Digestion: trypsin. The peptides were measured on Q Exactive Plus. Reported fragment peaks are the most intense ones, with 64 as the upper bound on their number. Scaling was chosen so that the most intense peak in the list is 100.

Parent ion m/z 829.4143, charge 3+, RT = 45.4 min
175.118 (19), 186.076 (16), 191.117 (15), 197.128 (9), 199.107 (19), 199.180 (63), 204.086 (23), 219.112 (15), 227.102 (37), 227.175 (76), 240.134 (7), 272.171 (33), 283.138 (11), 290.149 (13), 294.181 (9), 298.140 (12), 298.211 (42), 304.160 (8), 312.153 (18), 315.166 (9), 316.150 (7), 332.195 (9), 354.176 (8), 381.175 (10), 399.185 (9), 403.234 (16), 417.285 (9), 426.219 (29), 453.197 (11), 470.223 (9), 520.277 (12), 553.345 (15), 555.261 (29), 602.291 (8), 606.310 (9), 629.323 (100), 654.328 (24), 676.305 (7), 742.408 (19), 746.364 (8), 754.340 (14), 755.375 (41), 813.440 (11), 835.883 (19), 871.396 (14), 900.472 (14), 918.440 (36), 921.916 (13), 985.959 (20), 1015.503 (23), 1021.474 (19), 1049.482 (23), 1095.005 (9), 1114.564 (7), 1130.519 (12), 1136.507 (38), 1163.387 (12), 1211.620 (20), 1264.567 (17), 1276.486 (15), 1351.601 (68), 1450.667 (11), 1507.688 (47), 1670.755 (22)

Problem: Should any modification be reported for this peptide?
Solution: No.

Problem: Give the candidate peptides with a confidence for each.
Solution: LLAFAGATAYGVSQSMYTVEGGHR
Confidence: high
Lower-ranked matches: none found

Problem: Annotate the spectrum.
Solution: 227.175 [b2], 1351.601 [y12], 199.180 [a2], 1507.688 [y14], 298.211 [b3], 755.375 [y7], 1136.507 [y10], 918.440 [y8], 426.219 [y4], 555.261 [y5], 654.328 [y6], 1049.482 [y9], 1670.755 [y15], 985.959 [y19^2], 175.118 [y1], 1021.474 [y20^2], 835.883 [y15^2], 1264.567 [y11], 403.234 [LAFA internal], 219.112 [AF internal], 191.117 [AF-28 internal], 754.340 [y14^2], 871.396 [y16^2], 921.916 [y17^2], 290.149 [AFA internal], 1130.519 [y22^2], 1450.667 [y13], 315.166 [VSQ internal], 332.195 [LAF internal], 1095.005 [y21^2], 676.305 [y12^2]

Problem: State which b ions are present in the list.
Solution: b2 and b3.

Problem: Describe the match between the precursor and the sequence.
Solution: theoretical_mz=829.4093; error=+6.1 ppm.

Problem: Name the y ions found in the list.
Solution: y1, y4, y5, y6, y7, y8, y9, y10, y11, y12, y13, y14, y15, y16, y17, y19, y20, y21 and y22.

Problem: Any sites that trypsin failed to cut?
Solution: None present.